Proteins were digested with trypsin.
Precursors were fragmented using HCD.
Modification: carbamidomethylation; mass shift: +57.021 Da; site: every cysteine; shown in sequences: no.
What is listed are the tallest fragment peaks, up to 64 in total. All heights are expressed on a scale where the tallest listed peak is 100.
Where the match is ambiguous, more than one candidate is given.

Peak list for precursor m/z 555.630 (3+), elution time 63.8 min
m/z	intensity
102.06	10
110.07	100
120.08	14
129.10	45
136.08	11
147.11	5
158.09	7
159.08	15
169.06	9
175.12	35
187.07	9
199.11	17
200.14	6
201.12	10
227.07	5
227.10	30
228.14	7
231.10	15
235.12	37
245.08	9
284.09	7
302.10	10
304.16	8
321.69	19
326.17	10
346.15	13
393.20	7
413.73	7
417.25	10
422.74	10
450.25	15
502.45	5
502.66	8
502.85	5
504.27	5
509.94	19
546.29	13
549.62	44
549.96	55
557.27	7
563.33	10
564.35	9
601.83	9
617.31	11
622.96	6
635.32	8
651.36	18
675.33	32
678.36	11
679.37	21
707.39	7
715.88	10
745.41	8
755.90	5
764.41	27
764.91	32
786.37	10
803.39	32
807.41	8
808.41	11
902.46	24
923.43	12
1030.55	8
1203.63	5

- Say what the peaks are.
  175.12 -> y1 +R; 304.16 -> y2 +E; 417.25 -> y3 +I; 546.29 -> y4 +E; 675.33 -> y5 +E; 803.39 -> y6 +Q; 902.46 -> y7 +V; 1030.55 -> y8 +K; 601.83 -> y10++ +TA; 651.36 -> y11++ +V; 715.88 -> y12++ +E; 764.41 -> y13++ +P; 509.94 -> y13+++; 235.12 -> b2 +HP; 635.32 -> b6; 158.09 -> y1-NH3; 786.37 -> y6-NH3; 393.20 -> y6-H2O++; 755.90 -> y13-NH3++; 346.15 -> b3-H2O; 617.31 -> b6-H2O; 745.41 -> b7-H2O; 422.74 -> b8-H2O++; 549.62 -> p-H2O+++; 199.11 -> int PE-CO; 200.14 -> int AK; 201.12 -> int VT; 227.10 -> int PE; 228.14 -> int VQ; 326.17 -> int PEV; 102.06 -> Imm-E; 110.07 -> Imm-H; 549.96 -> p-H2O+++ isotope; 764.91 -> y13++ isotope

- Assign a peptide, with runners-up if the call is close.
  HPEVTAKVQEEIER, 0.99